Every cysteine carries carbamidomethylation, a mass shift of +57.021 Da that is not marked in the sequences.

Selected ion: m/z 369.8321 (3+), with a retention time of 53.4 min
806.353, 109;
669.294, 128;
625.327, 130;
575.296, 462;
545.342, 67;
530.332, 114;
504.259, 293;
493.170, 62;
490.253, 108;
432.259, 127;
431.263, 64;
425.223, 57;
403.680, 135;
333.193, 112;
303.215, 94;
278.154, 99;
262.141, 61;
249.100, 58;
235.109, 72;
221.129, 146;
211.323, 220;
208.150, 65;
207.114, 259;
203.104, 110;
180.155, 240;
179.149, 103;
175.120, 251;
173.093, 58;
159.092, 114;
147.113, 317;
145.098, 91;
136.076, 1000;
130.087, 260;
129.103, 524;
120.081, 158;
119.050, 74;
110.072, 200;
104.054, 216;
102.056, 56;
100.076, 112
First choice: ATEHDEFMK
Estimated confidence: 0.99
Mods: none
Calculated monoisotopic mass: 1106.4703 Da
Bonds covered: 6 of 8
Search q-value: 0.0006
Residues whose order the peaks leave open: A1-T2, D5-E6
What each peak is: [(102.056, "imm. E"), (104.054, "imm. M"), (110.072, "imm. H"), (120.081, "imm. F"), (129.103, "y1-H2O"), (130.087, "y1-NH3"), (145.098, "a2"), (147.113, "y1"), (173.093, "b2"), (278.154, "y2"), (403.680, "y6 2+"), (425.223, "y3"), (669.294, "y5"), (806.353, "y6")]

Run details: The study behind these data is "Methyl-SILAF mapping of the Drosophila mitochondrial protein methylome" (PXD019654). organism=Drosophila melanogaster. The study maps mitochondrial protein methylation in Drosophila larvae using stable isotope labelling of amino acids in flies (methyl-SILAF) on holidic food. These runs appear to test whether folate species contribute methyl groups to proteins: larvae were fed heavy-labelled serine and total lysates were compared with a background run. Peptides were generated by digestion with trypsin. How were the ions fragmented? By HCD.